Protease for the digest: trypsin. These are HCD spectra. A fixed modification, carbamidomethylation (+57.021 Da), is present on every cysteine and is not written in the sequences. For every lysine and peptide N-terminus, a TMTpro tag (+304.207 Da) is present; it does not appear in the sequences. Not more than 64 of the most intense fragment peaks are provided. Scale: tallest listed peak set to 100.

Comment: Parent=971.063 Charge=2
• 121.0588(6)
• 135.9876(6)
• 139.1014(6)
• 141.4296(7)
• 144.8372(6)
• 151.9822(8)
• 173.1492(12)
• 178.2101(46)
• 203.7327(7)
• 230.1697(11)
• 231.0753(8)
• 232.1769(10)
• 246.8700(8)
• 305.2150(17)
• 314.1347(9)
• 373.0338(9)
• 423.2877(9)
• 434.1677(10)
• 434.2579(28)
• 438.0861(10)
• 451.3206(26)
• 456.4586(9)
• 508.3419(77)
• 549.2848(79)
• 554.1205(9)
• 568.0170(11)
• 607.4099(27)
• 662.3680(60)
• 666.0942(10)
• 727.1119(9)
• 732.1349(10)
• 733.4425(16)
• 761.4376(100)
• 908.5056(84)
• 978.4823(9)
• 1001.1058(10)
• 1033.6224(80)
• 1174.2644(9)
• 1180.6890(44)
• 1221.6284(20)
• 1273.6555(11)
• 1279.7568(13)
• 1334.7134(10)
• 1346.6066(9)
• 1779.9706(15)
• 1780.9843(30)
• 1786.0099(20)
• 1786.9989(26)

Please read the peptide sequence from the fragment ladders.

Since the precursor at m/z 971.063 has charge 2+, its neutral mass is 1940.111 Da.

The y ladder begins at 19.018 (water plus a proton) and is read from the C-terminus:
y1 451.3206: +432.3028 = K(+304.21)
y2 508.3419: +57.0213 = G
y3 607.4099: +99.0680 = V
y? 1033.6224: +426.2125 = residues left unassigned
y? 1180.6890: +147.0666 = F
y? 1279.7568: +99.0678 = V
Whole peptide (MH+) minus the last y ion: 661.36 = residues left unassigned

Beginning at a proton (1.007), read the b ions from the N-terminus:
b1 434.2579: +433.2506 = E with the terminal +304.21
b2 549.2848: +115.0269 = D
b3 662.3680: +113.0832 = L/I
b4 761.4376: +99.0696 = V
b5 908.5056: +147.0680 = F
b? 1221.6284: +313.1228 = residues left unassigned
b? 1334.7134: +113.0850 = L/I
Difference between MH+ less water and the last b ion: 588.39 = a gap that may be K(+304.21) + R (this step gives no order)

The steps fix EDLVF{313.1228}LVGK, where a mass stands for residues that they leave open. I and L are not distinguished.

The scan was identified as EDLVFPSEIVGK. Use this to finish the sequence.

Gap 313.1228 -> PSE (313.127)
The peptide's calculated mass is 1940.112 Da.

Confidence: very high
Fragment ions: 305.2150 cleaved tag, 314.1347 int(PSE), 434.2579 b1, 451.3206 y1, 508.3419 y2, 549.2848 b2, 607.4099 y3, 662.3680 b3, 733.4425 a4, 761.4376 b4, 908.5056 b5, 1033.6224 y7, 1180.6890 y8, 1221.6284 b8, 1279.7568 y9, 1334.7134 b9